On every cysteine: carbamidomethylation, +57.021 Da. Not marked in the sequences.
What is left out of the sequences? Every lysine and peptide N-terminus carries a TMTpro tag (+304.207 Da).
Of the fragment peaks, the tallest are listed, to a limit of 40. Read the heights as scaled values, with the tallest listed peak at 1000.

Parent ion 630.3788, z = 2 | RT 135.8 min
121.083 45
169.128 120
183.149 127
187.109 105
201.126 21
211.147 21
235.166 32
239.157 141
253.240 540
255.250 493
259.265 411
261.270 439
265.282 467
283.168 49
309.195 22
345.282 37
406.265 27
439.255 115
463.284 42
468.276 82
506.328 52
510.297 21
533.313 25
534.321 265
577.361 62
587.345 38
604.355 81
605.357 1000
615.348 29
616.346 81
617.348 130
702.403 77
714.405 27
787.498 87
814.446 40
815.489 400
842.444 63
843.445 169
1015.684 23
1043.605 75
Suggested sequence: TGAAPIIDVV
Conf.: confident, 99%
Mods: only the fixed ones; Formula: C51[13C]7H99N11[15N]2O17; Matched intensity: 37%; Bond coverage: 7 of 9; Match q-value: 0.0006; Neutral mass: 1258.743 Da; Order not shown by the fragments: I7-D8
Fragment matches: 406.265 (b1+) | 439.255 (PIID internal) | 463.284 (b2+) | 506.328 (a3+) | 534.321 (b3+) | 577.361 (a4+) | 587.345 (b4-H2O+) | 605.357 (b4+) | 702.403 (b5+) | 787.498 (a6+) | 815.489 (b6+) | 1043.605 (b8+)

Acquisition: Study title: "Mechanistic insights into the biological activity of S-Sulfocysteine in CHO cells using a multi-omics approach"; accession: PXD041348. Sample: Cricetulus griseus. Experimental condition: run type: fraction series; strain: CHO-K1 GS; material: cells; extract: tryptic peptides, high pH reversed-phase fraction; fraction: fraction 2. Enzymatic digestion was performed using trypsin. Recorded on timsTOF Pro.